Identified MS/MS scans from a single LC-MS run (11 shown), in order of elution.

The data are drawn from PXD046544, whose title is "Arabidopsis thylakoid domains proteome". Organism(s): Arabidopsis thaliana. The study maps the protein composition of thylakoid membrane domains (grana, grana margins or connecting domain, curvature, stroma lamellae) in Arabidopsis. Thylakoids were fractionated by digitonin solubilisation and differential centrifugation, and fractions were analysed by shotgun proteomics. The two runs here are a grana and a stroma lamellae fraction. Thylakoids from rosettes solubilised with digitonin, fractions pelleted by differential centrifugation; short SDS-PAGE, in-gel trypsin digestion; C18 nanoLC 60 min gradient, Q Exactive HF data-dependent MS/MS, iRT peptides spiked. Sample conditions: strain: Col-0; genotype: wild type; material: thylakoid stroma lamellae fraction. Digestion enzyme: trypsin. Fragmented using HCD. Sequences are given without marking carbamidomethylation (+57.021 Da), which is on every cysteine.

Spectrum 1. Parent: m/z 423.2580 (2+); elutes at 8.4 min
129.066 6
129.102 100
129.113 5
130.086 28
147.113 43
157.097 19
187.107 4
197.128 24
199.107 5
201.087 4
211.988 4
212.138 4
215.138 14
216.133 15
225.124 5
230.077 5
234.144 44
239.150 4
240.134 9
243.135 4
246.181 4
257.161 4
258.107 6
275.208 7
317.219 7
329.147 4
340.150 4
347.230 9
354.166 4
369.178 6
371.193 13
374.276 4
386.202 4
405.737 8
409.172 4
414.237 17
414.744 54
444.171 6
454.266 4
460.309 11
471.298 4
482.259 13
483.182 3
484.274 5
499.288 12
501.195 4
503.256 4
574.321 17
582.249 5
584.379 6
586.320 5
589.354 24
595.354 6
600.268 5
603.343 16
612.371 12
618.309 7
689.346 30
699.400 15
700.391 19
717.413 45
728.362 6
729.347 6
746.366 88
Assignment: KQELISK
Match confidence: very high
Calculated monoisotopic mass: 844.5018 Da; From protein: Protein FLUORESCENT IN BLUE LIGHT, chloroplastic (FLU, Q940U6)
Fragment annotation: 129.10 -> y(1)-H2O, 414.74 -> prec-NH3^2, 717.41 -> y(6), 234.14 -> y(2), 147.11 -> y(1), 130.09 -> y(1)-NH3, 589.35 -> y(5), 700.39 -> y(6)-NH3, 699.40 -> b(6), 216.13 -> y(2)-H2O, 215.14 -> internal EL-CO, 482.26 -> b(4)-NH3, 371.19 -> internal QEL, 612.37 -> b(5), 499.29 -> b(4), 460.31 -> y(4), 347.23 -> y(3), 240.13 -> b(2)-NH3, 584.38 -> a(5), 369.18 -> b(3)-NH3, 258.11 -> internal QE, 484.27 -> internal QELI, 225.12 -> internal EL-H2O, 257.16 -> b(2), 243.14 -> internal EL, 239.15 -> b(2)-H2O, 386.20 -> b(3)

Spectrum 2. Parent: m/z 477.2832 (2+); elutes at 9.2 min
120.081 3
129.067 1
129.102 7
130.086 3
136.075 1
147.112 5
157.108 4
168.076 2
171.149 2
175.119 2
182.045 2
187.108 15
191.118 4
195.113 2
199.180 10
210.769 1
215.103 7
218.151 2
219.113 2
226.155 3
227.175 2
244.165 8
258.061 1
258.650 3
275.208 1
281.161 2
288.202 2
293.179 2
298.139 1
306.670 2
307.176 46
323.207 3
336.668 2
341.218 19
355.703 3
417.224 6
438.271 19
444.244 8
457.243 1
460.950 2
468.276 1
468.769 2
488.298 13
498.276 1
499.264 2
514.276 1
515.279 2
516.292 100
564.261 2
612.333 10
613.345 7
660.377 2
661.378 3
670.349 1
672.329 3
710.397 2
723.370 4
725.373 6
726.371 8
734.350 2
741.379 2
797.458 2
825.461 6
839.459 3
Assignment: RPYVPPPK
Match confidence: very high
Calculated monoisotopic mass: 952.5494 Da
Fragment annotation: 516.29 -> b(4), 307.18 -> b(5)^2, 438.27 -> y(4), 341.22 -> y(3), 488.30 -> a(4), 244.17 -> y(2), 613.35 -> b(5), 129.10 -> y(1)-H2O, 417.22 -> b(3), 147.11 -> y(1), 355.70 -> b(6)^2, 258.65 -> b(4)^2, 323.21 -> y(3)-H2O, 226.16 -> y(2)-H2O, 130.09 -> y(1)-NH3, 710.40 -> b(6), 499.26 -> b(4)-NH3, 195.11 -> internal PP, 468.77 -> prec-NH3^2, 797.46 -> y(7), 136.08 -> immonium Y, 498.28 -> b(4)-H2O, 457.24 -> internal PYVP, 468.28 -> prec-H2O^2
Probable second peptide in the scan: DVEPAPEAK, charge 2, m/z 478.24; its peaks: 215.10 -> b(2), 218.15 -> y(2), 444.24 -> y(4), 515.28 -> y(5), 612.33 -> y(6), 741.38 -> y(7)

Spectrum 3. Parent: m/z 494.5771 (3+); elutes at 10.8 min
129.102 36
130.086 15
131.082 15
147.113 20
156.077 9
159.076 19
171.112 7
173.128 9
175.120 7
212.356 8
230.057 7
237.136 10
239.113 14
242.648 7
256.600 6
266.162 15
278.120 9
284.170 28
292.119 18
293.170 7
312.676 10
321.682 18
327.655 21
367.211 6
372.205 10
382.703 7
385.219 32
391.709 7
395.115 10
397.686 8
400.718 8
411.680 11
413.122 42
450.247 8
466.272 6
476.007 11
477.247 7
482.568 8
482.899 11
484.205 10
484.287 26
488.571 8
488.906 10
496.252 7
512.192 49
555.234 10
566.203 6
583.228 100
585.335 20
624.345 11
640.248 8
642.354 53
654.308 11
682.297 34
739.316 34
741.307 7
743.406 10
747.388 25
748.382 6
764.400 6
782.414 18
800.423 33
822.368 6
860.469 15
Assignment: CDHVAVGTGTVTHK
Match confidence: very high
Calculated monoisotopic mass: 1480.7093 Da; From protein: Geranylgeranyl diphosphate reductase, chloroplastic (CHLP, Q9CA67)
Fragment annotation: 583.23 -> b(5), 642.35 -> y(6), 512.19 -> b(4), 413.12 -> b(3), 129.10 -> y(1)-H2O, 739.32 -> b(7), 682.30 -> b(6), 800.42 -> y(8), 385.22 -> y(3), 284.17 -> y(2), 484.29 -> y(4), 147.11 -> y(1), 585.34 -> y(5), 159.08 -> internal GT, 292.12 -> b(5)^2, 321.68 -> y(6)^2, 782.41 -> y(8)-H2O, 131.08 -> internal GT-CO, 266.16 -> y(2)-H2O, 130.09 -> y(1)-NH3, 239.11 -> internal TH, 411.68 -> b(8)-H2O^2, 624.35 -> y(6)-H2O, 743.41 -> y(7), 488.91 -> prec-NH3^3, 312.68 -> y(6)-H2O^2, 395.12 -> b(3)-H2O, 372.21 -> y(7)^2, 237.14 -> internal HV, 555.23 -> a(5), 450.25 -> y(9)^2, 488.57 -> prec-H2O^3, 400.72 -> y(8)^2, 242.65 -> y(4)^2, 391.71 -> y(8)-H2O^2, 477.25 -> y(10)-NH3^2, 293.17 -> y(5)^2, 171.11 -> internal VA, 367.21 -> y(3)-H2O, 466.27 -> y(4)-H2O, 256.60 -> b(4)^2

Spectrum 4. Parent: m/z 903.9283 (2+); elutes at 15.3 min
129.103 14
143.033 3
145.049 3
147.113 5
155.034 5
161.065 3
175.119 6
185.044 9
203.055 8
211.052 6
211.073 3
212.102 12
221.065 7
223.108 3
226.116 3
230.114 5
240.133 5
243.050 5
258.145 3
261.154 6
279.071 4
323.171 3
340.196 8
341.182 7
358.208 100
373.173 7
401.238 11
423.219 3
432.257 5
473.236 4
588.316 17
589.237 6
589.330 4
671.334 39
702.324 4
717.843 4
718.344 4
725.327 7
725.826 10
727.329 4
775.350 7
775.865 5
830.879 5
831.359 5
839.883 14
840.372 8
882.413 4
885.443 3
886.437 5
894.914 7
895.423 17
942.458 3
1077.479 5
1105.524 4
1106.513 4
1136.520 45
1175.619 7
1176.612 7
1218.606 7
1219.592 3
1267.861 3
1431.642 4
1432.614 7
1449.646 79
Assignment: KEDTDIYRDPTDPNK
Match confidence: very high
Calculated monoisotopic mass: 1805.8432 Da
Fragment annotation: 358.21 -> y(3), 1449.65 -> b(12), 1136.52 -> b(9), 671.33 -> y(6), 895.42 -> prec-NH3^2, 129.10 -> y(1)-H2O, 839.88 -> y(14)^2, 212.10 -> internal PN, 725.83 -> b(12)^2+i, 340.20 -> y(3)-H2O, 894.91 -> prec-H2O^2, 373.17 -> b(3), 725.33 -> b(12)^2, 1218.61 -> y(10), 341.18 -> y(3)-NH3, 1432.61 -> b(12)-NH3, 775.35 -> y(13)^2, 589.24 -> b(5), 261.15 -> y(2), 240.13 -> b(2)-H2O, 831.36 -> y(14)-NH3^2, 147.11 -> y(1), 830.88 -> b(14)^2, 1105.52 -> y(9), 718.34 -> y(12)^2+i, 1431.64 -> b(12)-H2O, 717.84 -> y(12)^2, 702.32 -> b(6), 473.24 -> y(4), 942.46 -> y(8), 258.15 -> b(2)

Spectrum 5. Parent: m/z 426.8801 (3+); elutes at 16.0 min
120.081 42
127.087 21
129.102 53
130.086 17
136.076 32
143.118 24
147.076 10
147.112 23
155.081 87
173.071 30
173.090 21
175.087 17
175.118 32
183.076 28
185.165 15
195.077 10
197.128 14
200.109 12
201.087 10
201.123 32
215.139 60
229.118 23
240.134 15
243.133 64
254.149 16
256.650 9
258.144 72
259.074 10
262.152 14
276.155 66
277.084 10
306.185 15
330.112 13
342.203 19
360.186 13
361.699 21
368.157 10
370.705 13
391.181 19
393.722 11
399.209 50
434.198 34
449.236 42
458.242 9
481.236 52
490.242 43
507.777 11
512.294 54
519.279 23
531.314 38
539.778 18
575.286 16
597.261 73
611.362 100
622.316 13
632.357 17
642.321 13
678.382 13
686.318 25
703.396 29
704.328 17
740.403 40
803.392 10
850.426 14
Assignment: EAVEM[Oxidation]ALKDEK
Match confidence: very high
Calculated monoisotopic mass: 1277.6173 Da; From protein: (thale cress) hypothetical protein (At5g48790, A0A178UIU7)
Fragment annotation: 258.14 -> y(2)-H2O, 276.16 -> y(2), 129.10 -> y(1)-H2O, 481.24 -> y(8)-H2O^2, 490.24 -> y(8)^2, 703.40 -> y(6), 183.08 -> b(2)-H2O, 147.11 -> y(1), 519.28 -> y(4), 173.09 -> a(2), 391.18 -> y(3), 539.78 -> y(9)^2, 130.09 -> y(1)-NH3, 632.36 -> y(5), 575.29 -> y(10)^2, 850.43 -> y(7), 360.19 -> y(9)^3, 507.78 -> y(9)-CH4SO^2, 201.09 -> b(2), 458.24 -> y(8)-CH4SO^2

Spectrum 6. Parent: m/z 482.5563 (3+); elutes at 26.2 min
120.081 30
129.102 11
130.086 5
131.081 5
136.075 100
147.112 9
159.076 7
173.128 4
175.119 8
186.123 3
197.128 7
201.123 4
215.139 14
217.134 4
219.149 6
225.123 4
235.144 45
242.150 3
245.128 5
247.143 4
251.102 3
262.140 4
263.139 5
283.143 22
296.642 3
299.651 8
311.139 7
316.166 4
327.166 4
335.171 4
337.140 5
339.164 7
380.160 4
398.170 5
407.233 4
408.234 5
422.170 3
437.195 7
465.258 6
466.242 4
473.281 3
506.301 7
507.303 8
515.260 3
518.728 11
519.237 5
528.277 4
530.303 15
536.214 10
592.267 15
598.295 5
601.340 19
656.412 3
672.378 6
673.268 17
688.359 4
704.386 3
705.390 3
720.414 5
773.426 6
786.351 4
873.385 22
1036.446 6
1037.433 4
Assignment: YVFYSIHNCDK
Match confidence: very high
Calculated monoisotopic mass: 1444.6445 Da
Fragment annotation: 136.08 -> immonium Y, 235.14 -> a(2), 120.08 -> immonium F, 873.39 -> y(7), 283.14 -> internal FY-CO, 673.27 -> y(5), 592.27 -> y(9)^2, 129.10 -> y(1)-H2O, 518.73 -> y(8)^2, 536.21 -> y(4), 147.11 -> y(1), 437.20 -> y(7)^2, 311.14 -> internal FY, 1036.45 -> y(8), 219.15 -> internal VF-CO, 263.14 -> b(2), 337.14 -> y(5)^2, 398.17 -> internal FYS, 130.09 -> y(1)-NH3, 245.13 -> b(2)-H2O, 201.12 -> internal SI, 380.16 -> internal FYS-H2O, 247.14 -> internal VF, 173.13 -> internal SI-CO, 786.35 -> y(6), 262.14 -> y(2), 422.17 -> y(3), 251.10 -> internal YS

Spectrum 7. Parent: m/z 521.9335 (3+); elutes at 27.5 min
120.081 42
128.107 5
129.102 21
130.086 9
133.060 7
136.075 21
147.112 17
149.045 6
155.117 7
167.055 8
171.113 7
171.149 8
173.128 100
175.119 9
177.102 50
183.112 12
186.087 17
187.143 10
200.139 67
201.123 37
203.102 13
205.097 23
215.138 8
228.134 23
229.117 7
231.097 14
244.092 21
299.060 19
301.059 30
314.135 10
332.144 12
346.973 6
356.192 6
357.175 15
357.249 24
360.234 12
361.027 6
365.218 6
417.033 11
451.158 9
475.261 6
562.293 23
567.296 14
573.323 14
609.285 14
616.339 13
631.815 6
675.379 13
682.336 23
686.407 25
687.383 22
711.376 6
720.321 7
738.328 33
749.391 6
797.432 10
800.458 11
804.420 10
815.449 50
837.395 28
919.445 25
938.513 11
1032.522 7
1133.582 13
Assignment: TVTETIDEISDGRK
Match confidence: very high
Calculated monoisotopic mass: 1562.7788 Da
Fragment annotation: 173.13 -> a(2), 201.12 -> b(2), 919.45 -> y(8), 682.34 -> y(12)^2, 562.29 -> y(5), 129.10 -> y(1)-H2O, 147.11 -> y(1), 567.30 -> y(10)^2, 675.38 -> y(6), 1133.58 -> y(10), 183.11 -> b(2)-H2O, 360.23 -> y(3), 332.14 -> internal TET, 804.42 -> y(7), 314.14 -> internal TET-H2O, 130.09 -> y(1)-NH3, 1032.52 -> y(9), 631.82 -> y(11)^2, 475.26 -> y(4)

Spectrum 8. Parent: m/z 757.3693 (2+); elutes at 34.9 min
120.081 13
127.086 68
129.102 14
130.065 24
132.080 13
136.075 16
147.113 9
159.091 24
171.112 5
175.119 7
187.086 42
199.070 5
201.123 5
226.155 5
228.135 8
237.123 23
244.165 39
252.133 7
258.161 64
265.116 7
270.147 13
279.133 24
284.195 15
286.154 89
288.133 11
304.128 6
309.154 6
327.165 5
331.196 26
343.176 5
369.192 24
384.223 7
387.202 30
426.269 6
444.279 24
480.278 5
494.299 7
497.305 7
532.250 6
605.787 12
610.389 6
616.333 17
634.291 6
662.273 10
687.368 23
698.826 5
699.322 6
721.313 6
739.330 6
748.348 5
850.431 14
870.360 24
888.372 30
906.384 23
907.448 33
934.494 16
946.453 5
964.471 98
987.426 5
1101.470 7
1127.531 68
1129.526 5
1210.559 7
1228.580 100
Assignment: VWTYGGYAGDLSPK
Match confidence: very high
Calculated monoisotopic mass: 1512.7249 Da
Fragment annotation: 1228.58 -> y(12), 964.47 -> y(10), 286.15 -> b(2), 1127.53 -> y(11), 258.16 -> a(2), 244.17 -> y(2), 907.45 -> y(9), 387.20 -> b(3), 331.20 -> y(3), 444.28 -> y(4), 369.19 -> b(3)-H2O, 159.09 -> immonium W, 687.37 -> y(7), 237.12 -> internal TY-CO, 616.33 -> y(6), 136.08 -> immonium Y, 850.43 -> y(8), 129.10 -> y(1)-H2O, 605.79 -> y(12)-H2O^2, 288.13 -> internal WT, 147.11 -> y(1), 265.12 -> internal TY, 532.25 -> b(4)-H2O, 426.27 -> y(4)-H2O, 699.32 -> y(13)-NH3^2, 946.45 -> y(10)-H2O, 201.12 -> internal LS, 226.16 -> y(2)-H2O, 698.83 -> y(13)-H2O^2

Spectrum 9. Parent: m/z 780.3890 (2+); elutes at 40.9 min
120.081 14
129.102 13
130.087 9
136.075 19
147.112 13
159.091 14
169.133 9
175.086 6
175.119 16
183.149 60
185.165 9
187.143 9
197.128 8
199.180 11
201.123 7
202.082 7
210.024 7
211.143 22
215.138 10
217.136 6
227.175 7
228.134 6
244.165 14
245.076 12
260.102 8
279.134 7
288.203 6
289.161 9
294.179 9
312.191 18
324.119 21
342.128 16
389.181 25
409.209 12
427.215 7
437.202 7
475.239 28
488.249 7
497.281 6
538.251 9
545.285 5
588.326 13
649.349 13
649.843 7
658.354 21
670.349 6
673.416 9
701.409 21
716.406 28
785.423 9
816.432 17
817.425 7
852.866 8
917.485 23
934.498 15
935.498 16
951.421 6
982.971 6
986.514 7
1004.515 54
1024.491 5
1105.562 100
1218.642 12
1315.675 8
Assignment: EDPITSTDLIWNR
Match confidence: very high
Calculated monoisotopic mass: 1558.7627 Da
Fragment annotation: 1105.56 -> y(9), 183.15 -> internal PI-CO, 1004.52 -> y(8), 475.24 -> y(3), 917.49 -> y(7), 211.14 -> internal PI, 701.41 -> y(5), 324.12 -> b(3)-H2O, 658.35 -> y(11)^2, 312.19 -> internal PIT, 816.43 -> y(6), 175.12 -> y(1), 342.13 -> b(3), 159.09 -> immonium W, 588.33 -> y(4), 649.35 -> y(11)-H2O^2, 245.08 -> b(2), 1218.64 -> y(10), 199.18 -> internal LI-CO, 215.14 -> internal IT, 538.25 -> b(5)-H2O, 187.14 -> internal IT-CO, 294.18 -> internal PIT-H2O, 289.16 -> y(2), 197.13 -> internal IT-H2O, 227.18 -> internal LI, 649.84 -> y(11)-NH3^2, 437.20 -> b(4)-H2O, 427.22 -> internal DPIT, 986.51 -> y(8)-H2O

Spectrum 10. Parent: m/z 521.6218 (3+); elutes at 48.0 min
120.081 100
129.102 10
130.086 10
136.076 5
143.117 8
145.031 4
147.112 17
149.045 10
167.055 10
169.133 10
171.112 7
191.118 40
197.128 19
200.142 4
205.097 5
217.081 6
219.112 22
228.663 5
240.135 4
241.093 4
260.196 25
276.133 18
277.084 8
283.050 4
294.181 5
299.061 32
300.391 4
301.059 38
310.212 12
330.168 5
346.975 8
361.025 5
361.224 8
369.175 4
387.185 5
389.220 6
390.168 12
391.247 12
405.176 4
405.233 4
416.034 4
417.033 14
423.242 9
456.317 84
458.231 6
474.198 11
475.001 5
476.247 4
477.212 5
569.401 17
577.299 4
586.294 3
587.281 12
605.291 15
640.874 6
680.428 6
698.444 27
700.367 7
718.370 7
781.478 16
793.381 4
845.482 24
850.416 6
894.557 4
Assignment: FAGLSEIM[Oxidation]EIPVLK
Match confidence: very high
Calculated monoisotopic mass: 1561.8426 Da; From protein: Large ribosomal subunit protein bL31c (RPL31, Q9FWS4)
Fragment annotation: 120.08 -> immonium F, 456.32 -> y(4), 191.12 -> a(2), 698.44 -> y(6), 260.20 -> y(2), 845.48 -> y(7), 219.11 -> b(2), 197.13 -> internal PV, 276.13 -> b(3), 147.11 -> y(1), 569.40 -> y(5), 781.48 -> y(7)-CH4SO, 605.29 -> b(6), 587.28 -> b(6)-H2O, 390.17 -> internal EIM[Oxidation], 310.21 -> internal IPV, 129.10 -> y(1)-H2O, 130.09 -> y(1)-NH3, 169.13 -> internal PV-CO, 423.24 -> y(7)^2, 143.12 -> internal GL-CO, 277.08 -> internal M[Oxidation]E, 361.22 -> a(4), 700.37 -> b(7)-H2O, 718.37 -> b(7), 171.11 -> internal GL, 680.43 -> y(6)-H2O, 389.22 -> b(4), 217.08 -> internal SE, 228.66 -> y(4)^2, 330.17 -> internal LSE, 387.19 -> internal GLSE, 476.25 -> b(5), 577.30 -> a(6), 894.56 -> y(8)-CH4SO

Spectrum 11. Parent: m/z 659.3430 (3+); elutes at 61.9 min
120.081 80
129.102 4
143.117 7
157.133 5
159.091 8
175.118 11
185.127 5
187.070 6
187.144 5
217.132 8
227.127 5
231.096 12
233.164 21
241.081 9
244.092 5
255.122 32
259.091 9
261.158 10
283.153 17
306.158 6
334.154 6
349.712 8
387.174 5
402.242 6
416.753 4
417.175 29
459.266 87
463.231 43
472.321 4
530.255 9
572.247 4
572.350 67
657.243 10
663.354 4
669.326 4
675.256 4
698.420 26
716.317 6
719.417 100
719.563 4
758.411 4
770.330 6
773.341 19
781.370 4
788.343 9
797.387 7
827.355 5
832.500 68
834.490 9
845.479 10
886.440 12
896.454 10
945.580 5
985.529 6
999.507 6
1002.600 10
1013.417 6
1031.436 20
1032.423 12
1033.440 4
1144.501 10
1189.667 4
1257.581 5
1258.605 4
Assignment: EEPFGDLGEGILFLGNLR
Match confidence: very high
Calculated monoisotopic mass: 1975.0051 Da
Fragment annotation: 719.42 -> y(6), 459.27 -> y(4), 120.08 -> immonium F, 832.50 -> y(7), 572.35 -> y(5), 417.18 -> internal PFGD, 233.16 -> internal LF-CO, 1031.44 -> b(10), 231.10 -> a(2), 175.12 -> y(1), 1002.60 -> y(9), 1144.50 -> b(11), 261.16 -> internal LF, 657.24 -> b(6)-H2O, 788.34 -> b(7), 259.09 -> b(2), 241.08 -> b(2)-H2O, 530.26 -> internal PFGDL, 402.24 -> y(3), 187.07 -> internal GE, 1013.42 -> b(10)-H2O, 770.33 -> b(7)-H2O, 945.58 -> y(8), 1257.58 -> b(12), 244.09 -> internal GEG, 827.36 -> b(8)-H2O, 416.75 -> y(7)^2, 675.26 -> b(6)